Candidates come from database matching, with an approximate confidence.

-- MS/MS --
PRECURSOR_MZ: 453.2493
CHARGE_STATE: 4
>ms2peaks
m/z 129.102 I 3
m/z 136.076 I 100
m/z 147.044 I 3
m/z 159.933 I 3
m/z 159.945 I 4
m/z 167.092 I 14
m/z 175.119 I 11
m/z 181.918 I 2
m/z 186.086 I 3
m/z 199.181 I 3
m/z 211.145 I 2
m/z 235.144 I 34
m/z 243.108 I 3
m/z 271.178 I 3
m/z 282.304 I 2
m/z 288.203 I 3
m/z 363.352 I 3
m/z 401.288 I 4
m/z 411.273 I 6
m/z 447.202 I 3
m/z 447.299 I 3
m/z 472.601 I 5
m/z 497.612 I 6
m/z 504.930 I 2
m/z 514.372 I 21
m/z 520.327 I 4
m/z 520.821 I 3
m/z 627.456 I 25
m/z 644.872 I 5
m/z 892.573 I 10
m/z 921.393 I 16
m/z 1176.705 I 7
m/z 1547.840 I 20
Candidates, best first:
* YVGGQEHFAH(cam)LLILR (90%)
Monoisotopic mass: 1808.9686 Da; Precursor mass error: -0.3 ppm; Bond coverage: 11 of 14; From protein: Alpha-1-acid glycoprotein 1 (ORM1, P02763); Protein positions: 109-123; Order not fixed by the main ion series: Y1-V2, G4-E6
Explained peaks:
175.12  y1
288.20  y2
401.29  y3
514.37  y4
627.46  y5
411.27  y6(2+)
892.57  y7
520.33  y8(2+)
1176.71  y9
497.61  y12(3+)
1547.84  y13
271.18  y2-NH3
235.14  a2
186.09  int. GQ
243.11  int. GGQ
136.08  immonium Y

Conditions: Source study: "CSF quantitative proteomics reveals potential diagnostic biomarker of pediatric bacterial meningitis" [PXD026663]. The sample was sourced from Homo sapiens. Conditions of this sample: material: cerebrospinal fluid. The peptides come from proteins digested with trypsin. Instrument: Q Exactive. Fragments with a clear isotope pattern were recalculated as singly charged ions.